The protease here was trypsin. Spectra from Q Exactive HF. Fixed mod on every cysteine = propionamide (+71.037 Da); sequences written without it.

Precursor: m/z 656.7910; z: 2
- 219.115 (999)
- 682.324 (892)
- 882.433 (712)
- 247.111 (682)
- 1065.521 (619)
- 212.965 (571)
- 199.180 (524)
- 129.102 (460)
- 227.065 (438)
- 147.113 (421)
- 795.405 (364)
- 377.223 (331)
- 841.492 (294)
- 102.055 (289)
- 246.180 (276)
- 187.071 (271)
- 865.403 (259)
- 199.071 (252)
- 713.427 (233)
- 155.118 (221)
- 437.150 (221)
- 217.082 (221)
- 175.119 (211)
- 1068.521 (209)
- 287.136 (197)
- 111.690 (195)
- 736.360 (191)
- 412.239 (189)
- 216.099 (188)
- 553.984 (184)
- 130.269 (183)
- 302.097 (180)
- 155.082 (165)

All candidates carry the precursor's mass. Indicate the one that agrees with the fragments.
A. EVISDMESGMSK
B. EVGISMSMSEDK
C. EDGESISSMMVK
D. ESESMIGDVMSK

C - EDGESISSMMVK.

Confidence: secure, 99%
Matched peaks:
m/z 147.113: y1
m/z 246.180: y2
m/z 377.223: y3
m/z 682.324: y6
m/z 795.405: y7
m/z 882.433: y8
m/z 1068.521: y10
m/z 302.097: b3
m/z 129.102: y1-H2O
m/z 865.403: y8-NH3
m/z 227.065: b2-H2O
m/z 102.055: a1
m/z 217.082: a2
m/z 437.150: SSMM internal